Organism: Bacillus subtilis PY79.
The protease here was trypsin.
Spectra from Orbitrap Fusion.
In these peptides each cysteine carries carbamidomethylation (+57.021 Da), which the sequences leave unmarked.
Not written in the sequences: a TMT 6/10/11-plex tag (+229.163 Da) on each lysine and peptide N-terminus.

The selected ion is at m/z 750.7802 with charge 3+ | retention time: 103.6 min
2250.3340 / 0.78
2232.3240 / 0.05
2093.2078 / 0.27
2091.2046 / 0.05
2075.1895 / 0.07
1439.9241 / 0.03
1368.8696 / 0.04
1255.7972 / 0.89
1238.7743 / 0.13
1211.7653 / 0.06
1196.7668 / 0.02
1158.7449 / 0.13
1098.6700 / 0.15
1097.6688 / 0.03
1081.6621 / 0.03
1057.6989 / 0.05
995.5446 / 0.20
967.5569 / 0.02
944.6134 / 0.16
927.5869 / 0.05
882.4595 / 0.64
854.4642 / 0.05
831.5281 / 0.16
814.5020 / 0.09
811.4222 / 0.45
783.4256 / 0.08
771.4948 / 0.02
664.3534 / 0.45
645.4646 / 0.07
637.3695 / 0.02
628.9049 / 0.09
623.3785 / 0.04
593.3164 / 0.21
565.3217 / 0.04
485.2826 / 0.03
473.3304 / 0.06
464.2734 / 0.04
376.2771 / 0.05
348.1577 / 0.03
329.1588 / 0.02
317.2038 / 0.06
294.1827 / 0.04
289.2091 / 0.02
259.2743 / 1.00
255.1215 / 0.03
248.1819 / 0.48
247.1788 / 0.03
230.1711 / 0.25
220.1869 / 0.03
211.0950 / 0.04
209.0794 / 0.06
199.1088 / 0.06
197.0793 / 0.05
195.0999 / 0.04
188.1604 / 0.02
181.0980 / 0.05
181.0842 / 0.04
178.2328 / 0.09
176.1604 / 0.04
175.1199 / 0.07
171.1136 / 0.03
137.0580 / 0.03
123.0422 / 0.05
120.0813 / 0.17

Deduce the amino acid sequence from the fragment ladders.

Precursor record: m/z 750.7802 | charge 3+ | neutral mass 2249.319 Da.

Series: y; read from: C-terminus; start: water plus a proton (19.018):
y1 175.1199: +156.1021 = R
y3 645.4646: +470.3447 = a gap (could be K(+229.16) + L/I, in either order)
y? 831.5281: +186.0635 = a gap (could be W, or A + D, or E + G, in either order)
y? 944.6134: +113.0853 = L/I
y? 1057.6989: +113.0855 = L/I
y? 1158.7449: +101.0460 = T
y? 1255.7972: +97.0523 = P
y? 1439.9241: +184.1269 = a gap (could be A + L/I, in either order)
Between the last y ion and the whole peptide (MH+): 810.40 = an unresolved gap

Take a proton (1.007) as the start and read the b series from the N-terminus:
b1 317.2038: +316.1965 = S with the terminal +229.16
b2 464.2734: +147.0696 = F
b3 593.3164: +129.0430 = E
b4 664.3534: +71.0370 = A
b5 811.4222: +147.0688 = F
b6 882.4595: +71.0373 = A
b7 995.5446: +113.0851 = L/I

So far the sequence reads SFEAFALPTLL{186.0635}{470.3447}R, with masses in place of the unread parts. Any L could be I.

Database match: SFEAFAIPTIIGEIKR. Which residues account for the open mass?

186.0635 = GE (calculated 186.064)
470.3447 = IK[TMT6plex] (calculated 470.342)
Peptide mass: 2249.319 Da (calculated).

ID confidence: almost certain
Explained peaks: 175.1199 y1 +R | 645.4646 y3 +IK | 831.5281 y5 +GE | 944.6134 y6 +I | 1057.6989 y7 +I | 1158.7449 y8 +T | 1255.7972 y9 +P | 1439.9241 y11 +AI | 317.2038 b1 +S | 464.2734 b2 +F | 593.3164 b3 +E | 664.3534 b4 +A | 811.4222 b5 +F | 882.4595 b6 +A | 995.5446 b7 +I | 814.5020 y5-NH3 | 927.5869 y6-NH3 | 1238.7743 y9-NH3 | 289.2091 a1 | 565.3217 a3 | 783.4256 a5 | 854.4642 a6 | 2250.3340 precursor | 171.1136 int(IG) | 181.0980 int(PT-H2O) | 199.1088 int(PT) | 348.1577 int(FEA) | 120.0813 Imm-F | 230.1711 whole tag